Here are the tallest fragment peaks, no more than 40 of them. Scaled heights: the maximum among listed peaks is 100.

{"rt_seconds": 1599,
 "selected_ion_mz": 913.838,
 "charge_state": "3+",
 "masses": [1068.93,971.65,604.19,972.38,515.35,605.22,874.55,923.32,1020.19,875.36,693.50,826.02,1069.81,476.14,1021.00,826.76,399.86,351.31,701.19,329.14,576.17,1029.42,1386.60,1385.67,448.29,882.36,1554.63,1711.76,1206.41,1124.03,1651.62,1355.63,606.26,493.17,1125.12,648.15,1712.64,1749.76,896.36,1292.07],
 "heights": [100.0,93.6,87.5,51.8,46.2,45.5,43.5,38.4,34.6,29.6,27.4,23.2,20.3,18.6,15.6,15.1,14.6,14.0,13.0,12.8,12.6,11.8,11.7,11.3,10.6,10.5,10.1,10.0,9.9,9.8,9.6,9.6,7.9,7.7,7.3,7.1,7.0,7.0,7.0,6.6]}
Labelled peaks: 329.14 b1 | 351.31 b4^2 | 399.86 b5^2 | 448.29 b6^2 or a2 | 476.14 b2 | 515.35 y7^2 | 576.17 a3 | 604.19 b3 | 605.22 b3+i | 648.15 y17^3 | 693.50 y11^2 | 701.19 b4 | 826.02 y14^2 | 874.55 y15^2 | 882.36 b16-18^2 | 923.32 y16^2 | 971.65 y17^2 | 1020.19 y18^2 | 1029.42 y7 | 1068.93 y19^2 | 1124.03 y20-17^2 or y20-18^2 | 1206.41 y21^2 | 1385.67 y11 | 1386.60 y11+i
Rank 1: (tmt)-VFQPPPPPPPAPSGDAPAEK(tmt)ER
Match confidence: high
Modified residues: a TMT 6/10/11-plex tag on the N-terminus and a TMT 6/10/11-plex tag on K20
Chemical formula: C120[13C]8H197N29[15N]2O35
Explained intensity: 76%
Neutral mass: 2738.492 Da
Residues the ladder does not order: P9-A11, P12-D15, A16-R22

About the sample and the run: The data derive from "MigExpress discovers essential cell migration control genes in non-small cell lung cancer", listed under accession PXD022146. Origin (species): Homo sapiens. Proteomes of 54 non-small cell lung cancer cell lines, classed by measured migration speed, were profiled to find genes whose expression differs between fast- and slow-migrating cells. Cell lines were multiplexed with TMT10plex together with a pooled reference, and each plex was fractionated before LC-MS. Sample details: material: cultured cells (cell lysate); medium: RPMI with 10% FBS. The sample was digested using trypsin. MS/MS on Orbitrap Fusion Lumos, fragmentation by CID. Expect fragment mass errors of up to 0.5 m/z.